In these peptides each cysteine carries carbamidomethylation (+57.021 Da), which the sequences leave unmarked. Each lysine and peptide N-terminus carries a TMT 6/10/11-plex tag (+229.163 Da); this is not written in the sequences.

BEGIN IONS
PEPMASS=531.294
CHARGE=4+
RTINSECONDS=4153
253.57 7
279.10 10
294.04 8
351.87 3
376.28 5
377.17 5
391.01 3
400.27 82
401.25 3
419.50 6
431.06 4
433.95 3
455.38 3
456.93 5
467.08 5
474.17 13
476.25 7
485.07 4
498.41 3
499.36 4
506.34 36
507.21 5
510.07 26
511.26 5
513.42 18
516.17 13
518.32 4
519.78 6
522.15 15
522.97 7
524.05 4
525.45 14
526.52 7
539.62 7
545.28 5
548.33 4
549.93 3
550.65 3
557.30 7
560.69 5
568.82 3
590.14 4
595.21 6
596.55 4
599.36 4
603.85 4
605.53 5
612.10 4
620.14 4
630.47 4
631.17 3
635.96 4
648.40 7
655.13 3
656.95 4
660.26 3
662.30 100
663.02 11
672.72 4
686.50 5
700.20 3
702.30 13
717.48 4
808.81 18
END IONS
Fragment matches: 662.30 is b4 or b10^2, 400.27 is y7^2, 506.34 is y4, 808.81 is b13^2, 702.30 is y6, 507.21 is y4 iso1
Proposed peptide: GNNFNHISPIPPVPHPR (prob. 0.99)
Intensity explained: 42%
Cleavages seen: 3 of 16
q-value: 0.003
Taxon: Homo sapiens
Precursor neutral mass: 2121.147 Da
Order not shown by the fragments: G1-I10, P12-V13, P14-R17

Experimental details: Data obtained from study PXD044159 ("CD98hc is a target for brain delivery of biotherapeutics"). Species: Homo sapiens. enzyme=trypsin. For these measurements the instrument was Orbitrap Fusion and fragmentation was done by CID. MS2 resolution: low (0.5 m/z tolerance).